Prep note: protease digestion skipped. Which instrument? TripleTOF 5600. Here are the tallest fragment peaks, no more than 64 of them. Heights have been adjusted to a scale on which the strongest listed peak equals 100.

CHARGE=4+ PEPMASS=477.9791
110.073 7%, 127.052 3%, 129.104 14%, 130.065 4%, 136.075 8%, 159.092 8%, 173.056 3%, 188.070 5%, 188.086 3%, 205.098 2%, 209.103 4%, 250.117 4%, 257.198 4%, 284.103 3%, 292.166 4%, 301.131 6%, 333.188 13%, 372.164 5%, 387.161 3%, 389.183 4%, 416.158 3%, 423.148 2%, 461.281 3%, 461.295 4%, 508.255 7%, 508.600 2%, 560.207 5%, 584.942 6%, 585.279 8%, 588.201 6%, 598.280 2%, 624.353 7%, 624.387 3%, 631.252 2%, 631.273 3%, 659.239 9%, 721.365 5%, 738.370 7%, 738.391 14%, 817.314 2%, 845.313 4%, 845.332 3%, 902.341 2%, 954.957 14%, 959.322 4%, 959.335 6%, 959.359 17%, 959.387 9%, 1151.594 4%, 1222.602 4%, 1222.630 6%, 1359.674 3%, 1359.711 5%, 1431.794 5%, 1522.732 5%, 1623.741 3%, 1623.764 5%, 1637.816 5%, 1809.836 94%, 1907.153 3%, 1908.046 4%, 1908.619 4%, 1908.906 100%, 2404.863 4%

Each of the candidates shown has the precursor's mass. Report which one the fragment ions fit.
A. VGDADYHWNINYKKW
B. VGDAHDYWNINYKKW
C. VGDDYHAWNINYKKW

C - VGDDYHAWNINYKKW.

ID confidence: 99%
Peak labels:
  110.07 immonium H
  129.10 a2
  136.08 immonium Y
  159.09 immonium W
  173.06 internal GD
  205.10 y1
  209.10 internal HA
  257.20 internal KK
  292.17 internal YK
  301.13 internal YH
  333.19 y2
  372.16 internal YHA
  416.16 internal DYH
  461.28 y3
  508.26 y11+++
  584.94 y13+++
  585.28 y13+++ isotope
  624.35 y4
  721.37 y5-NH3
  738.39 y5
  954.96 precursor++
  1151.59 y8
  1222.63 y9
  1359.71 y10
  1522.73 y11
  1637.82 y12
  1809.84 y14
  1908.91 precursor